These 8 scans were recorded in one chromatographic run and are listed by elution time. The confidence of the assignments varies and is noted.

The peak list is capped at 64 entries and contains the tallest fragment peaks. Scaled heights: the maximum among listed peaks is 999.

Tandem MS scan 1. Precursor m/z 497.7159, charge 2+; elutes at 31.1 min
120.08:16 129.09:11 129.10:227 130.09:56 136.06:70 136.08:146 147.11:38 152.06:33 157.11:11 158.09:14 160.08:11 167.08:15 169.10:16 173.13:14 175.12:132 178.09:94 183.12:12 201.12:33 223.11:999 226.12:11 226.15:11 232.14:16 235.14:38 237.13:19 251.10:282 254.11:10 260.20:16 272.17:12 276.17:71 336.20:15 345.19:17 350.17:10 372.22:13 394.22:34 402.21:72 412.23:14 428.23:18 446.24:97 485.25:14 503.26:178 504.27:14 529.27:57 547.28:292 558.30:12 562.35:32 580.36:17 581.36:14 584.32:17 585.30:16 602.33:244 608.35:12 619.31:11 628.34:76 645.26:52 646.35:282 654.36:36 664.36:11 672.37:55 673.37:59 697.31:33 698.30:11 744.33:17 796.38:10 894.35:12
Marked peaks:
- y1 +R, 175.12
- y2 +T, 276.17
- y5 +TTS[Phospho], 645.26
- y6 +V, 744.33
- b2 +SY, 251.10
- b3 +V, 350.17
- y1-H2O, 157.11
- y1-NH3, 158.09
- y3-H3PO4, 345.19
- y4-H3PO4, 446.24
- y5-H3PO4, 547.28
- y6-H3PO4, 646.35
- a2, 223.11
- VT-CO internal, 173.13
- VT internal, 201.12
- Y immonium, 136.08
Peptide call: SYVTTS[Phospho]TR
Confidence: moderate
Not ruled out: SYVTT[Phospho]STR (very low)

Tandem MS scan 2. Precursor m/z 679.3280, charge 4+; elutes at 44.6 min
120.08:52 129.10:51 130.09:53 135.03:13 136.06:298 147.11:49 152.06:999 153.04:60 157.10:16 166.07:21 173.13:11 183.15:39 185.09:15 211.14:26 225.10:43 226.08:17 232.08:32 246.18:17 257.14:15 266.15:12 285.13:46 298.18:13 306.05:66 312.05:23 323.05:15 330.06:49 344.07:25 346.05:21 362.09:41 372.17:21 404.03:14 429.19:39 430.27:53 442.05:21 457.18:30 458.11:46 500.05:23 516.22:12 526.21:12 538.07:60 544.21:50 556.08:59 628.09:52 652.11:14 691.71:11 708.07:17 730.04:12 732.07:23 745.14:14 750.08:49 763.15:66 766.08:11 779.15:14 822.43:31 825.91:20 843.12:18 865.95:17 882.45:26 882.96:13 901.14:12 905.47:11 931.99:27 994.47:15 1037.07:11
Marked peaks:
- y1 +K, 147.11
- y2 +V, 246.18
- y4 +PS, 430.27
- b4, 457.18
- b5 +S, 544.21
- y1-H2O, 129.10
- y1-NH3, 130.09
- y15-H3PO4++, 825.91
- y16-H3PO4++, 882.45
- y17-H3PO4++, 931.99
- y19-H3PO4++, 1037.07
- b5-H2O, 526.21
- a4, 429.19
- a5, 516.22
- F immonium, 120.08
Peptide call: GDFHSPIVLGRPPNTEDRES[Phospho]PSVK
Confidence: moderate
Not ruled out: GDFHSPIVLGRPPNT[Phospho]EDRESPSVK (very low)

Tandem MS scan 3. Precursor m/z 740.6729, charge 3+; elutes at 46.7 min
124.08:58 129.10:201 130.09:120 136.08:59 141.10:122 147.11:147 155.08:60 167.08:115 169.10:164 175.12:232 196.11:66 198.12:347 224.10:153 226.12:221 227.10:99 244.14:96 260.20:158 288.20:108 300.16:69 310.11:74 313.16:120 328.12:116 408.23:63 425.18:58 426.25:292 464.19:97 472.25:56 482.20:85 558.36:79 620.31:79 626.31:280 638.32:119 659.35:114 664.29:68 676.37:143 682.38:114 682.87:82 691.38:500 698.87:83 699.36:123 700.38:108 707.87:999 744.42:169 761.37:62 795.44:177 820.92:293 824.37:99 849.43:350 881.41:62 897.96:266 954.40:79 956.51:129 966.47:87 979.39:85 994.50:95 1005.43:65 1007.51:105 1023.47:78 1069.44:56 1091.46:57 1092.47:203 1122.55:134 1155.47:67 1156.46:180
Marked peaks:
- y1 +R, 175.12
- y7, 795.44
- y9 +PD, 1007.51
- y12++ +PGR, 659.35
- y13++ +P, 707.87
- y15++ +PE, 820.92
- y16++ +G, 849.43
- y17++ +P, 897.96
- y13-H2O++, 698.87
- y13-NH3++, 699.36
- b5-H3PO4, 328.12
- b6-H3PO4, 425.18
- b7-H3PO4, 482.20
- PPGR internal, 408.23
- PPGRPD internal, 620.31
- Y immonium, 136.08
Peptide call: GSGGS[Phospho]PGPEPPGRPDGSSLLYR
Confidence: moderate
Not ruled out: GS[Phospho]GGSPGPEPPGRPDGSSLLYR (very low)

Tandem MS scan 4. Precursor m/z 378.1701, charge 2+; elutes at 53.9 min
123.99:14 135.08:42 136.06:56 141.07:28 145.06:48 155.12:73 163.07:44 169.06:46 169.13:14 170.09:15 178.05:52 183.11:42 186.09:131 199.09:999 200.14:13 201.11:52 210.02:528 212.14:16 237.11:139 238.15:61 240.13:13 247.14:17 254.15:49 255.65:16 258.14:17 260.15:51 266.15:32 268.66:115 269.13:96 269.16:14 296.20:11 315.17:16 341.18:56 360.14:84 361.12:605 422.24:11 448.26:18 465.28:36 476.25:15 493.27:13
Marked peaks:
- b2 +AN, 186.09
- y3-H3PO4, 258.14
- b2-NH3, 169.06
Peptide call: ANITS[Phospho]LG
Confidence: moderate
Not ruled out: ANIT[Phospho]SLG (very low)

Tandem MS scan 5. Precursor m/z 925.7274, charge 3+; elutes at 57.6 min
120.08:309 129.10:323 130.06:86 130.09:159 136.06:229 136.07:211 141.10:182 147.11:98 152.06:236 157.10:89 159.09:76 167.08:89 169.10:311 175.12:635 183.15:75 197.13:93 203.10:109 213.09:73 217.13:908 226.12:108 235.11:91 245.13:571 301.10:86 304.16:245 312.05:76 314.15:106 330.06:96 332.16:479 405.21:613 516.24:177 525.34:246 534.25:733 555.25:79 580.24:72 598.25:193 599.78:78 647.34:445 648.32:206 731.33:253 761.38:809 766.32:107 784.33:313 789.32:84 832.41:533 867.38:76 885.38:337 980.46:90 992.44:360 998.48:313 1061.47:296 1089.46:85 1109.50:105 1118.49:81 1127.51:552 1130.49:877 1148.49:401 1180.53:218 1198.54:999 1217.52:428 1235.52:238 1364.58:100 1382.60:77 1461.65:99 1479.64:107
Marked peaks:
- y1 +R, 175.12
- y2 +E, 304.16
- y3 +T, 405.21
- y4 +E, 534.25
- y5 +L, 647.34
- y6 +N, 761.38
- y7 +A, 832.41
- y8 +C[Carbamidomethyl], 992.44
- y13++, 789.32
- y18++, 1089.46
- b2 +TT, 203.10
- b6, 598.25
- b7 +W, 784.33
- b8 +T, 885.38
- b9 +L, 998.48
- b10 +E, 1127.51
- b11 +A, 1198.54
- b11++, 599.78
- y4-H2O, 516.24
- y9-H3PO4, 1061.47
- y10-H3PO4, 1148.49
- y11-H3PO4, 1235.52
- y12-H3PO4, 1382.60
- y13-H3PO4, 1479.64
- b6-H2O, 580.24
- b7-H2O, 766.32
- b8-H2O, 867.38
- b9-H2O, 980.46
- b10-H2O, 1109.50
- b10-H2O++, 555.25
- b11-H2O, 1180.53
- AP-CO internal, 141.10
- AP internal, 169.10
- PF-CO internal, 217.13
- FS internal, 235.11
- PF internal, 245.13
- PFS-H2O internal, 314.15
- PFS internal, 332.16
- F immonium, 120.08
- W immonium, 159.09
Peptide call: TTGNSHWTLEAPFSSS[Phospho]C[Carbamidomethyl]ANLETER
Confidence: high
Not ruled out: TTGNSHWTLEAPFSS[Phospho]SC[Carbamidomethyl]ANLETER (very low)
Modified residues: phosphorylation on S16 and carbamidomethylation on C17
Precursor mass error: -1.4 ppm
Bonds covered: 15 of 23
Order not shown by the fragments: G3-H6, P12-S16

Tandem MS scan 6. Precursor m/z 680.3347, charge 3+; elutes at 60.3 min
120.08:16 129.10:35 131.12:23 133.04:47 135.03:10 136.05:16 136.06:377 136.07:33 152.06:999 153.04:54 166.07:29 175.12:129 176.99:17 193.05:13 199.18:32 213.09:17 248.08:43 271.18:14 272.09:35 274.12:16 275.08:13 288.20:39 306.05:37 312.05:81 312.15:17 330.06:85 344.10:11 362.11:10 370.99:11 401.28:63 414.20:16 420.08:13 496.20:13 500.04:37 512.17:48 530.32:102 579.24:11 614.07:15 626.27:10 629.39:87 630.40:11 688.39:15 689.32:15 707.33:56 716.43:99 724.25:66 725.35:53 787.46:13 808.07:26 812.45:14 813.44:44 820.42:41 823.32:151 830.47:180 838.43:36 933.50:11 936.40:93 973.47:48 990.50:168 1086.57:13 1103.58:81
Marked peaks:
- y1 +R, 175.12
- y2 +I, 288.20
- y3 +L, 401.28
- y4 +E, 530.32
- y5 +V, 629.39
- y6 +S, 716.43
- y7 +N, 830.47
- y8 +C[Carbamidomethyl], 990.50
- y9 +L, 1103.58
- b4, 512.17
- b6 +PD, 724.25
- b7 +V, 823.32
- b8 +I, 936.40
- y2-NH3, 271.18
- y7-H2O, 812.45
- y7-NH3, 813.44
- y8-NH3, 973.47
- b4-H3PO4, 414.20
- b4-NH3++, 248.08
- b6-H3PO4, 626.27
- b7-H3PO4, 725.35
- b8-H3PO4, 838.43
- DP internal, 213.09
- LC[Carbamidomethyl] internal, 274.12
- C[Carbamidomethyl]N internal, 275.08
- PDV internal, 312.15
- C[Carbamidomethyl]NS-H2O internal, 344.10
- C[Carbamidomethyl]NS internal, 362.11
- C(cam) immonium, 133.04
Peptide call: KT[Phospho]SDPDVILC[Carbamidomethyl]NSVELIR
Confidence: low
Not ruled out: KTS[Phospho]DPDVILC[Carbamidomethyl]NSVELIR (low)

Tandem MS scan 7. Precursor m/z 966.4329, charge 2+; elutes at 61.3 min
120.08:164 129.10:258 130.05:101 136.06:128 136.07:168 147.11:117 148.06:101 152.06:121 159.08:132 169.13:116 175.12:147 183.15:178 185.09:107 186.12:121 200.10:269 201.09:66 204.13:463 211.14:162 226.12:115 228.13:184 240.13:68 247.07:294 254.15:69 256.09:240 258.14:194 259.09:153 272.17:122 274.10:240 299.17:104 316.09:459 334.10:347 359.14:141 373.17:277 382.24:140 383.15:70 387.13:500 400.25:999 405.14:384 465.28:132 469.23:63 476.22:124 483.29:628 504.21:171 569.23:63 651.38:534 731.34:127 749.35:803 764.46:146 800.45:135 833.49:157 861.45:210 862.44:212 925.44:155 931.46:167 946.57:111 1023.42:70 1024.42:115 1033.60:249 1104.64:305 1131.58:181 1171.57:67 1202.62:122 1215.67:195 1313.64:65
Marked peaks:
- y1 +K, 147.11
- y2 +G, 204.13
- y4 +PV, 400.25
- y7 +PAT[Phospho], 749.35
- y8 +L, 862.44
- b2 +MD, 247.07
- b3 +S, 334.10
- b4 +A, 405.14
- b5 +V, 504.21
- y1-H2O, 129.10
- y2-H2O, 186.12
- y4-H2O, 382.24
- y5-H3PO4, 483.29
- y7-H3PO4, 651.38
- y7-H2O, 731.34
- y8-H3PO4, 764.46
- y9-H2O, 931.46
- y11-H3PO4, 1131.58
- y12-H3PO4, 1202.62
- b3-H2O, 316.09
- b4-H2O, 387.13
- a5, 476.22
- SA internal, 159.08
- LP-CO internal, 183.15
- QA internal, 200.10
- LP internal, 211.14
- VQ internal, 228.13
- SAV-H2O internal, 240.13
- PVG internal, 254.15
- DSA-H2O internal, 256.09
- SAV internal, 258.14
- DSA internal, 274.10
- AVQ internal, 299.17
- DSAV internal, 373.17
Peptide call: MDSAVQAS[Phospho]LSLPAT[Phospho]PVGK
Confidence: low
Not ruled out: MDSAVQASLS[Phospho]LPAT[Phospho]PVGK (low)

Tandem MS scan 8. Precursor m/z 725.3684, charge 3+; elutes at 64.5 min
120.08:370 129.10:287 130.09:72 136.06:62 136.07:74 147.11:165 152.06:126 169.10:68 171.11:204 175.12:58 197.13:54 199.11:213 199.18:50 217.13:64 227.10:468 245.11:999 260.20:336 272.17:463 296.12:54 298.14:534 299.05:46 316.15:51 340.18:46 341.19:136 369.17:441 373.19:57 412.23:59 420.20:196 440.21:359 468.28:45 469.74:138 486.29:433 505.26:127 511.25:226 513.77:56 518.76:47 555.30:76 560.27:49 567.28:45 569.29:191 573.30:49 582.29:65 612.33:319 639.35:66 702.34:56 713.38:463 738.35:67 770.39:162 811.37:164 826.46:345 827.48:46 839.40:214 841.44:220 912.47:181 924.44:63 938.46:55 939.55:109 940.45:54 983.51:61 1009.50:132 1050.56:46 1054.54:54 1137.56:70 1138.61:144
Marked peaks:
- y1 +K, 147.11
- y2 +L, 260.20
- y4 +PE, 486.29
- y7 +TGS[Phospho], 811.37
- y8 +L, 924.44
- b2 +TP, 199.11
- b5 +FQV, 573.30
- b6 +E, 702.34
- b7 +H, 839.40
- b7++, 420.20
- b8 +V, 938.46
- b8++, 469.74
- b9 +A, 1009.50
- b9++, 505.26
- b10 +Q, 1137.56
- b10++, 569.29
- y1-H2O, 129.10
- y1-NH3, 130.09
- y4-H2O, 468.28
- y6-H3PO4, 612.33
- y7-H3PO4, 713.38
- y8-H3PO4, 826.46
- y9-H3PO4, 939.55
- b5-H2O, 555.30
- a2, 171.11
- PE internal, 227.10
- PEL internal, 340.18
- PFQ internal, 373.19
- PFQVEH internal, 738.35
- F immonium, 120.08
Peptide call: TPFQVEHVAQLLTGS[Phospho]PELK
Confidence: very high
Not ruled out: n/a
Modified residues: phosphorylation on S15
Precursor mass error: +0.6 ppm
Bonds covered: 12 of 18
Order not shown by the fragments: T1-P2, F3-V5, T13-S15, P16-E17

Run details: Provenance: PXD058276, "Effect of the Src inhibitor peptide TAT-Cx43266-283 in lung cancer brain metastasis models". Species of origin: Mus musculus. Recorded for this sample: extract: phosphopeptides (titanium dioxide enrichment). Digest: trypsin. The measurements were made on Q Exactive.